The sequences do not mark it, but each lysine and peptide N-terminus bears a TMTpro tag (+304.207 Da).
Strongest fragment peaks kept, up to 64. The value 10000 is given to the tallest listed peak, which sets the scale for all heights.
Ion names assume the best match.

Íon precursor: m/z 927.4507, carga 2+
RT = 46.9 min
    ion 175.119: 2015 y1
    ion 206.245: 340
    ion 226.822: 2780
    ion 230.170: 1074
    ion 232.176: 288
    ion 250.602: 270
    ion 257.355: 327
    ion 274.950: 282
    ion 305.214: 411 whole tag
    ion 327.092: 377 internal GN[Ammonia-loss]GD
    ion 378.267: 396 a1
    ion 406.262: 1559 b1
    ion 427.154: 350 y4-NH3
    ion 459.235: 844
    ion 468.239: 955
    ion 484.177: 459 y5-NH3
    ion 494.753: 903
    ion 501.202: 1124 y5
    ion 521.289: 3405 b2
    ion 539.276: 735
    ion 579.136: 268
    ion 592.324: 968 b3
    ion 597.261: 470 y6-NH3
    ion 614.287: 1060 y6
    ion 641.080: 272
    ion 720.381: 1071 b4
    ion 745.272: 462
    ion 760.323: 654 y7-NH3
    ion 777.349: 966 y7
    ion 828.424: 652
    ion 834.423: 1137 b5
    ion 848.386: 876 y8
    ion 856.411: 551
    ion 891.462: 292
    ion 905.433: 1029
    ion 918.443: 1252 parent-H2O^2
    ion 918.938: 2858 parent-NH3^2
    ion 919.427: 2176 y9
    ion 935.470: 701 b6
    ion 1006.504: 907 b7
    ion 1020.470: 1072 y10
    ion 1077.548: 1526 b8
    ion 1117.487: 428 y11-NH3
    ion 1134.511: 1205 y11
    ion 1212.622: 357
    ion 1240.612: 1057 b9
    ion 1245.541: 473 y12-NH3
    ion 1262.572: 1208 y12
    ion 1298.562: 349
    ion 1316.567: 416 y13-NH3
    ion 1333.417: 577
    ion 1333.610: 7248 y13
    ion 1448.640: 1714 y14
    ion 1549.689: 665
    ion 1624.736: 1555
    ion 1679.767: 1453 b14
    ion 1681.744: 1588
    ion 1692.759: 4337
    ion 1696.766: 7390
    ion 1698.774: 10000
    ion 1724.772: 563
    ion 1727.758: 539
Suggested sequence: TDAQNTAAYIGN[Ammonia-loss]GDR, moderate
Measured neutral mass: 1852.887 Da

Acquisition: Proteins were cut into peptides with trypsin. Instrument of acquisition: Orbitrap Fusion Lumos.